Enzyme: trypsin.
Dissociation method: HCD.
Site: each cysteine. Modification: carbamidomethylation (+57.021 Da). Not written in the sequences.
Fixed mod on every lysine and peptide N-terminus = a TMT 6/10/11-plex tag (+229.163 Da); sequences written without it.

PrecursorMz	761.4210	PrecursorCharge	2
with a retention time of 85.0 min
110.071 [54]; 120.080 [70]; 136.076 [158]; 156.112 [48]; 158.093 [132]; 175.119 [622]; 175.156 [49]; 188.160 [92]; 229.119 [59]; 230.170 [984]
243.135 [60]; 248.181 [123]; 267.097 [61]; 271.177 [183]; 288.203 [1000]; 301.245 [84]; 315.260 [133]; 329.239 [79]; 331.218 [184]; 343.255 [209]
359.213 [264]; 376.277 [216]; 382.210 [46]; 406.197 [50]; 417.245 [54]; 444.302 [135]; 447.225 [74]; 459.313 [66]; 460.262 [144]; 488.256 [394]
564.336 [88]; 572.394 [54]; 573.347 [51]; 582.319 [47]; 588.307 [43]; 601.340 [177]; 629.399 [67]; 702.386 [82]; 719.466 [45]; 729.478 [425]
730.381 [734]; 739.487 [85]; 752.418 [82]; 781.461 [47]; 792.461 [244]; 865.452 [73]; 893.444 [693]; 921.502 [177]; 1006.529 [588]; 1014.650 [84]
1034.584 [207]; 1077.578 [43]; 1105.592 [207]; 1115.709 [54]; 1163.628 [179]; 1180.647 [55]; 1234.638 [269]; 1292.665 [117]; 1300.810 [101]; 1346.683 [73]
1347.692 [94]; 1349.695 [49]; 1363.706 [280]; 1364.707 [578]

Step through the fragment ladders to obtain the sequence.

The neutral mass calculated from the precursor m/z 761.4210 and charge 2+ is 1520.827 Da.

y series from the C-terminal end, starting value H2O + H+ (19.018):
y1 175.119: +156.101 = R
y2 288.203: +113.084 = L/I
y3 417.245: +129.042 = E
y5 629.399: +212.154 = a gap (could be L/I + V, in either order)
y6 792.461: +163.062 = Y
y7 921.502: +129.041 = E
y8 1034.584: +113.082 = L/I
y9 1163.628: +129.044 = E
How far from the last y ion to MH+? 358.21 = E with the terminal +229.16

b ions, from the N-terminus, starting at a proton (1.007):
b1 359.213: +358.206 = E with the terminal +229.16
b2 488.256: +129.043 = E
b3 601.340: +113.084 = L/I
b4 730.381: +129.041 = E
b5 893.444: +163.063 = Y
b6 1006.529: +113.085 = L/I
b7 1105.592: +99.063 = V
b8 1234.638: +129.046 = E
The last b ion falls 269.19 short of MH+ minus water, which corresponds to a gap (could be L/I + R, in either order)

Result: EEIEYLVELR, 1520.829 Da (calculated). The steps do not tell L from I, so the letters chosen there are not shown by the ladders.

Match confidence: confident, 99%
Annotated peaks:
- 175.119: y1
- 288.203: y2
- 417.245: y3
- 629.399: y5
- 792.461: y6
- 921.502: y7
- 1034.584: y8
- 1163.628: y9
- 582.319: y9++
- 359.213: b1
- 488.256: b2
- 601.340: b3
- 730.381: b4
- 893.444: b5
- 1006.529: b6
- 1105.592: b7
- 1234.638: b8
- 158.093: y1-NH3
- 271.177: y2-NH3
- 331.218: a1
- 460.262: a2
- 573.347: a3
- 702.386: a4
- 865.452: a5
- 752.418: p-H2O++
- 229.119: internal VE
- 243.135: internal EI
- 406.197: internal IEY
- 136.076: Y immonium
- 230.170: whole tag